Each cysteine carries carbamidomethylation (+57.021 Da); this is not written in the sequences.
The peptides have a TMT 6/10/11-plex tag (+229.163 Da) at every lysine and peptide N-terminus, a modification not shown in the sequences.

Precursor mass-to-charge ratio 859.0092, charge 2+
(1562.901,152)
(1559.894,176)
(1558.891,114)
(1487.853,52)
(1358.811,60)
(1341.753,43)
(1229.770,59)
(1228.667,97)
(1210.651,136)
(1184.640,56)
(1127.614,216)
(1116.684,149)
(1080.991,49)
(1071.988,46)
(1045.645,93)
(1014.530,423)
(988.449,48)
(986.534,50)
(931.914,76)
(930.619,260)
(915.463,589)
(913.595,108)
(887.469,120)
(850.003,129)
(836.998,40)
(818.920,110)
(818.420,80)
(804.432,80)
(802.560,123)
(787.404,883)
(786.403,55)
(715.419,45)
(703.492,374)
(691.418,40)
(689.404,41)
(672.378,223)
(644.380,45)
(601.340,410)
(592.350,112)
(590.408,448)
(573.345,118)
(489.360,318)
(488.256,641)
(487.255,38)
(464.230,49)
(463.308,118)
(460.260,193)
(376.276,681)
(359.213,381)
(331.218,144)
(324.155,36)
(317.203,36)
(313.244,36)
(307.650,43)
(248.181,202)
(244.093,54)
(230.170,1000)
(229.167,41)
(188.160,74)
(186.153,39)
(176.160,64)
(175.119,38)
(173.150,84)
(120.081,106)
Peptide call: EELADQVLTLK - high
Precursor mass error: -2.1 ppm
Protein's organism: Homo sapiens
Precursor neutral mass: 1716.004 Da
Order not shown by the fragments: none
Ion assignments: 230.170 is cleaved tag | 244.093 is int DQ | 331.218 is a1 | 359.213 is b1 | 376.276 is y1 | 460.260 is a2 | 488.256 is b2 | 489.360 is y2 | 573.345 is a3 | 590.408 is y3 | 601.340 is b3 | 644.380 is a4 | 672.378 is b4 | 703.492 is y4 | 787.404 is b5 | 802.560 is y5 | 850.003 is parent-H2O^2 | 887.469 is a6 | 913.595 is y6-NH3 | 915.463 is b6 | 930.619 is y6 | 986.534 is a7 | 1014.530 is b7 | 1045.645 is y7 | 1116.684 is y8 | 1127.614 is b8 | 1210.651 is b9-H2O | 1228.667 is b9 | 1229.770 is y9 | 1341.753 is b10 | 1358.811 is y10

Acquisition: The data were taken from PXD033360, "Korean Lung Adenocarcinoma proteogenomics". The sample was obtained from Homo sapiens. Sample details: material: lung tissue; clinical group: never-smoker lung adenocarcinoma without EGFR or ALK alteration; extract: tryptic peptides, high-pH reversed-phase fraction, global proteome; fraction: 14. The digesting enzyme was trypsin. Which instrument and fragmentation? Q Exactive and HCD.